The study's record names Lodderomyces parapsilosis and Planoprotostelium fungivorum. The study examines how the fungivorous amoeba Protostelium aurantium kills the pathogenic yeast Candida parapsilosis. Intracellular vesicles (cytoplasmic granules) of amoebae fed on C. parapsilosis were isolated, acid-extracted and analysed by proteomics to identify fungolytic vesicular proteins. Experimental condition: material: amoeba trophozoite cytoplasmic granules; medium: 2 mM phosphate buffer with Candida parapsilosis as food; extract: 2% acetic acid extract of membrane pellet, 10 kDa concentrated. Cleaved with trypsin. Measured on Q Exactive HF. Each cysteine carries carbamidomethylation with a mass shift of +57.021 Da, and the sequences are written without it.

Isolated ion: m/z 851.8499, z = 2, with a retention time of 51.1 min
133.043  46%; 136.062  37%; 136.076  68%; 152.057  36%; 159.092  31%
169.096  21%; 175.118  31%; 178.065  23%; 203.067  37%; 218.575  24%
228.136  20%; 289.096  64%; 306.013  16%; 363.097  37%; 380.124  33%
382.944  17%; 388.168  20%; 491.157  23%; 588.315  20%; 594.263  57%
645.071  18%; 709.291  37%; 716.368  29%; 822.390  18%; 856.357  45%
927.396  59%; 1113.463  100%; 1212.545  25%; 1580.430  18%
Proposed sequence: SDCQVWAFDTCGTR - confident
Elemental formula: C70H103N21O25S2
Monoisotopic mass: 1701.6875 Da
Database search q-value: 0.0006
Protein match: Esterase, SGNH hydrolase-type (PROFUN_03570, A0A2P6MSH3)
Organism: Planoprotostelium fungivorum
Measured neutral mass: 1701.685 Da
Peaks accounted for:
133.043,Imm-C(cam)
159.092,Imm-W
175.118,y1
203.067,b2
289.096,CQ internal
363.097,b3
491.157,b4
594.263,y5
709.291,y6
856.357,y7
927.396,y8
1113.463,y9
1212.545,y10